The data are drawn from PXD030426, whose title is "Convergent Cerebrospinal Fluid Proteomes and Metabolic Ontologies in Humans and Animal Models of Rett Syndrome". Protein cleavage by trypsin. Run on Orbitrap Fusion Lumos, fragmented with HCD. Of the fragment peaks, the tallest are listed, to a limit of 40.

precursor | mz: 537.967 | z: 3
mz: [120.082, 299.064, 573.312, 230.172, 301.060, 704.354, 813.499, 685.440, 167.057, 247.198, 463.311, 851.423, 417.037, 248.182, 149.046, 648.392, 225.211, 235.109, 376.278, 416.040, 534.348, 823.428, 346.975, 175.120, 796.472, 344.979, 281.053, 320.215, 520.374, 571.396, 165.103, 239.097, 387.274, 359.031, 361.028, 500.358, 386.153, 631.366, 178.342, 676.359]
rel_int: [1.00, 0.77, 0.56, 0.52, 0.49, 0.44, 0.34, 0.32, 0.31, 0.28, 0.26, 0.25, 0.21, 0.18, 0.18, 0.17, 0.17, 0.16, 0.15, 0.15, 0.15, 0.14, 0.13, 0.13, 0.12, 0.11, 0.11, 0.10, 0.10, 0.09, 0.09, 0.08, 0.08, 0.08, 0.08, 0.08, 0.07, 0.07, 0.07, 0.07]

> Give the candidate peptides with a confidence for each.
[TMT6plex]-DLDMFINASK[TMT6plex]
ID confidence: 0.99
Competing matches: -

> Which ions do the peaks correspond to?
120.08 is imm F | 230.17 is tag ion | 376.28 is y1 | 463.31 is y2 | 534.35 is y3 | 573.31 is b3 | 631.37 is y4-NH3 | 648.39 is y4 | 676.36 is a4 | 704.35 is b4 | 823.43 is a5 | 851.42 is b5

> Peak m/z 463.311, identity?
The ion y2 accounts for m/z 463.311: the last 2 residues (SK), charge 1+.

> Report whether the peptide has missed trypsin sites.
No site was missed.

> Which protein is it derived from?
Attractin (ATRN, O75882, Homo sapiens), residues 1192 to 1201 (other genes whose proteins hold it: 1).